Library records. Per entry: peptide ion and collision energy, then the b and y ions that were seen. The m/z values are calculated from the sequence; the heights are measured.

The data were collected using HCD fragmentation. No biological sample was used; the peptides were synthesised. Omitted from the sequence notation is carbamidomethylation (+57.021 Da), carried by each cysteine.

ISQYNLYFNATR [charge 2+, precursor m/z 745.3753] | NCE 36
175.119 (222) (y1)
201.123 (71) (b2)
276.167 (86) (y2)
329.182 (55) (b3)
347.204 (115) (y3)
386.193 (5) (y6 2+)
461.247 (214) (y4)
492.245 (33) (b4)
606.288 (60) (b5)
608.315 (595) (y5)
719.372 (10) (b6)
771.378 (999) (y6)
884.462 (456) (y7)
998.505 (747) (y8)
1143.547 (10) (b9)
1161.569 (646) (y9)
1289.627 (103) (y10)
1376.659 (170) (y11)

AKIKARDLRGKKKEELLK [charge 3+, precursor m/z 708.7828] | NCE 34
147.113 (256) (y1)
200.139 (44) (b2)
260.197 (184) (y2)
373.281 (48) (y3)
502.324 (36) (y4)
526.838 (27) (b9 2+)
668.457 (28) (b6)
671.432 (974) (y11 2+)
683.444 (31) (b12 2+)
747.491 (54) (b13 2+)
783.484 (999) (b7)
812.012 (94) (b14 2+)
876.534 (239) (b15 2+)
933.076 (294) (b16 2+)
963.105 (51) (y16 2+)
989.618 (309) (b17 2+)
1072.672 (35) (y9)

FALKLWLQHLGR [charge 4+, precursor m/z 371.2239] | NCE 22
219.113 (64) (b2)
232.140 (83) (y2)
241.645 (36) (y4 2+)
305.675 (15) (y5 2+)
341.535 (13) (y8 3+)
345.224 (81) (y3)
362.217 (62) (y6 2+)
379.890 (14) (b9 3+)
384.233 (164) (y9 3+)
421.928 (433) (y10 3+)
445.607 (999) (y11 3+)
455.256 (133) (y7 2+)
460.292 (13) (b4)
482.283 (99) (y4)
511.798 (308) (y8 2+)
575.846 (268) (y9 2+)
610.342 (64) (y5)
723.426 (52) (y6)
909.505 (13) (y7)